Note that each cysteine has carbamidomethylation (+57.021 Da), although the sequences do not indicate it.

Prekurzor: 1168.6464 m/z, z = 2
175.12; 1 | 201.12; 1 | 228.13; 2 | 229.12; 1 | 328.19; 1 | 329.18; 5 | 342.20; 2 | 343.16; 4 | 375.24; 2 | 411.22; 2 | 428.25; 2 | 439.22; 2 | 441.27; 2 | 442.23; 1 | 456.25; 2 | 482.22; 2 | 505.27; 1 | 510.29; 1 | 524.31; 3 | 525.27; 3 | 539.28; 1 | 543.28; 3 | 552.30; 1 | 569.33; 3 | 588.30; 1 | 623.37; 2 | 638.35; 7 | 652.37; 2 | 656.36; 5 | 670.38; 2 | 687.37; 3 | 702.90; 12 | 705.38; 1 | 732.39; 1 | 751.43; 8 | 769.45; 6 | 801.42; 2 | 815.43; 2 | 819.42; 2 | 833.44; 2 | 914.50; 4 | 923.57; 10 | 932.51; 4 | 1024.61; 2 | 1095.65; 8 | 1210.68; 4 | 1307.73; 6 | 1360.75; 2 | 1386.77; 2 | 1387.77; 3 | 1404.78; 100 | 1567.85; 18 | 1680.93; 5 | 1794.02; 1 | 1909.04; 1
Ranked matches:
1. TVQVDLLYPPDATPPQLLTVR (99%)
Modifications: none | Molecular formula: C107H174N26O32 | Mass error: -0.2 ppm | Intensity explained: 89% | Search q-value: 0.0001 | From protein: Slr1263 protein (slr1263, P73803) | Protein positions: 448-468 | Precursor neutral mass: 2335.278 Da | Order taken from the database: T1-V2, P14-L18, T19-V20
Peak assignments: y(1) at 175.12 | y(3) at 375.24 | y(8) at 923.57 | y(9) at 1024.61 | y(10) at 1095.65 | y(11) at 1210.68 | y(12) at 1307.73 | y(13) at 1404.78 | y(13)^2 at 702.90 | y(14) at 1567.85 | y(15) at 1680.93 | y(16) at 1794.02 | y(17) at 1909.04 | b(2) at 201.12 | b(3) at 329.18 | b(4) at 428.25 | b(5) at 543.28 | b(6) at 656.36 | b(7) at 769.45 | b(8) at 932.51 | y(13)-H2O at 1386.77 | y(13)-NH3 at 1387.77 | b(4)-NH3 at 411.22 | b(5)-H2O at 525.27 | b(6)-H2O at 638.35 | b(7)-H2O at 751.43 | b(8)-H2O at 914.50 | int(VQ) at 228.13 | int(DL) at 229.12 | int(VDL) at 328.19 | int(DLL) at 342.20 | int(QVD) at 343.16 | int(VDLL) at 441.27 | int(VQVD) at 442.23 | int(QVDL) at 456.25 | int(PPDAT) at 482.22 | int(DLLY) at 505.27

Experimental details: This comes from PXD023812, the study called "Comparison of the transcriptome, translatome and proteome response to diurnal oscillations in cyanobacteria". The specimen is from Synechocystis sp. PCC 6803 substr. GT-I. Experimental condition: strain: PCC 6803 substrain GT-I; material: cells; medium: BG-11; setting: turbidostat photobioreactor, artificial day-night light regime, 7% CO2. Digestion of the proteins employed trypsin. Mass spectrometer Q Exactive HF, fragmentation HCD.